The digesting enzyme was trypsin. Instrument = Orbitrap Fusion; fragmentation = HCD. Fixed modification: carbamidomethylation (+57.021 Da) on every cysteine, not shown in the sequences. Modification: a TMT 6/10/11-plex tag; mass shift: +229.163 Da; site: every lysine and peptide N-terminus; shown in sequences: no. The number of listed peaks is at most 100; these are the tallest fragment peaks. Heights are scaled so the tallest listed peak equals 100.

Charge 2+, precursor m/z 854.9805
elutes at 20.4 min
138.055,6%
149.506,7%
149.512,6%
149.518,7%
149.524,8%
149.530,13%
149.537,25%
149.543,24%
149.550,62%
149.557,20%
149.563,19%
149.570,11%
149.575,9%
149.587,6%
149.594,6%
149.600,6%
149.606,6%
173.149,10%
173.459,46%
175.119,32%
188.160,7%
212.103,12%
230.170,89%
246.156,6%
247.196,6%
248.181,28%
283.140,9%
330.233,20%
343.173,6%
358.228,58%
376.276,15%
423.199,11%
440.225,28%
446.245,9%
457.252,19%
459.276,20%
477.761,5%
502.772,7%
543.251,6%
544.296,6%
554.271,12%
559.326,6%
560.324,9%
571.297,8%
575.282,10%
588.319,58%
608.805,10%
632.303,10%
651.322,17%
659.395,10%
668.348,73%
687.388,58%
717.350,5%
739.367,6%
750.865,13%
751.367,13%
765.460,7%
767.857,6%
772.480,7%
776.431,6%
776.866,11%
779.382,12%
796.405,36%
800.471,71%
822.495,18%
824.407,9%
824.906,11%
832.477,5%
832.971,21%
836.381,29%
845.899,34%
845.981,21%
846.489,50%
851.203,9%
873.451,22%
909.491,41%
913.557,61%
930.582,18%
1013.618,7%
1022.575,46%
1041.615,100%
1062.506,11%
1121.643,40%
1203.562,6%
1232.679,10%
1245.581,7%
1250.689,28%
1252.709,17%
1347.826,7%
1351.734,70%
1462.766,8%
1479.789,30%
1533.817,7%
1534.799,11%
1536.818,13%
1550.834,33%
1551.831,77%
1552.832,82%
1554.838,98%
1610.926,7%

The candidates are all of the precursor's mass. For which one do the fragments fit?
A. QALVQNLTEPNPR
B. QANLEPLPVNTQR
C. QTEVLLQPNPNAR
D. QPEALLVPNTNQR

Answer: C, QTEVLLQPNPNAR.

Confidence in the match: 99%
Interpreted peaks: {"y1": 175.119, "y2": 246.156, "y4": 457.252, "y5": 571.297, "y6": 668.348, "y7": 796.405, "y8": 909.491, "y9": 1022.575, "y10": 1121.643, "y11": 1250.689, "y12": 1351.734, "b1": 358.228, "b2": 459.276, "b3": 588.319, "b4": 687.388, "b5": 800.471, "b6": 913.557, "b7": 1041.615, "b9": 1252.709, "y3-NH3": 343.173, "y4-NH3": 440.225, "y5-NH3": 554.271, "y6-NH3": 651.322, "y7-NH3": 779.382, "y11-H2O": 1232.679, "a1": 330.233, "a3": 560.324, "a4": 659.395, "a5": 772.480, "a7": 1013.618, "precursor-H2O 2+": 845.981, "int(PN)": 212.103, "int(PNA)": 283.140, "int(PNPN)": 423.199, "cleaved tag": 230.170}